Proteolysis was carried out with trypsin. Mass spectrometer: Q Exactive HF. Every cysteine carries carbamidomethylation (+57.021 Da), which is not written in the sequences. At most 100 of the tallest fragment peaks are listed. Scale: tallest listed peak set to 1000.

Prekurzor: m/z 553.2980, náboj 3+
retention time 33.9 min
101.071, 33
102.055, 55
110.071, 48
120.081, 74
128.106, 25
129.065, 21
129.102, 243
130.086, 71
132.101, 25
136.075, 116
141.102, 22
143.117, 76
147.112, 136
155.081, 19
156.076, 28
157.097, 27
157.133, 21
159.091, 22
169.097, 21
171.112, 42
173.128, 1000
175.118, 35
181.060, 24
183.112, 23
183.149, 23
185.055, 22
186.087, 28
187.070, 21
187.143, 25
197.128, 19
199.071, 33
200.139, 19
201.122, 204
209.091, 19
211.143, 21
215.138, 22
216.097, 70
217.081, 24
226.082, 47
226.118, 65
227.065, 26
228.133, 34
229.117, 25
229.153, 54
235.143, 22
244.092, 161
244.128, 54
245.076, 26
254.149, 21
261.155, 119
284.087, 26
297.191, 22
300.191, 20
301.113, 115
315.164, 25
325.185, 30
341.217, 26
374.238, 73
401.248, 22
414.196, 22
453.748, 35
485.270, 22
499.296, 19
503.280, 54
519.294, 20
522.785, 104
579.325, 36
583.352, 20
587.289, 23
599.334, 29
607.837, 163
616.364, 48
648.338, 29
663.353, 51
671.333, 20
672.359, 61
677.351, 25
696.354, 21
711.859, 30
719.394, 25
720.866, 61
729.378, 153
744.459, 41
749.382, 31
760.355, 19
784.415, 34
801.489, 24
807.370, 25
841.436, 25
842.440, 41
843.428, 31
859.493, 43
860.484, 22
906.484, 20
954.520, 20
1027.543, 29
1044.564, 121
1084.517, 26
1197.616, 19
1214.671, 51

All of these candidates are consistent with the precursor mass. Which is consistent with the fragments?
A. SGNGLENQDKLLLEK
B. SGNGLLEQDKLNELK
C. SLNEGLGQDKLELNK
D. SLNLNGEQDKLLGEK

Selected: C, SLNEGLGQDKLELNK. Count the b and y ions that match: 1 for A, 6 for B, 17 for C and 6 for D.

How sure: 0.99
Peak identities: immonium Q at 101.071 | immonium E at 102.055 | y1-H2O+ at 129.102 | y1-NH3+ at 130.086 | internal GL-CO at 143.117 | y1+ at 147.112 | internal GL at 171.112 | a2+ at 173.128 | b2-H2O+ at 183.112 | internal GQ at 186.087 | internal EG at 187.070 | internal LN-CO at 200.139 | b2+ at 201.122 | internal NE-CO at 216.097 | internal NE-H2O at 226.082 | internal LN at 228.133 | internal NE at 244.092 | y2-NH3+ at 244.128 | y2+ at 261.155 | internal NEG at 301.113 | b3+ at 315.164 | y3+ at 374.238 | internal LNEG at 414.196 | y4-H2O+ at 485.270 | y4+ at 503.280 | y9++ at 522.785 | y10++ at 579.325 | y5-NH3+ at 599.334 | y11++ at 607.837 | y5+ at 616.364 | y12-H2O++ at 663.353 | b7+ at 671.333 | y12++ at 672.359 | y13-NH3++ at 720.866 | y13++ at 729.378 | y6+ at 744.459 | y7+ at 859.493 | y9-NH3+ at 1027.543 | y9+ at 1044.564 | y11+ at 1214.671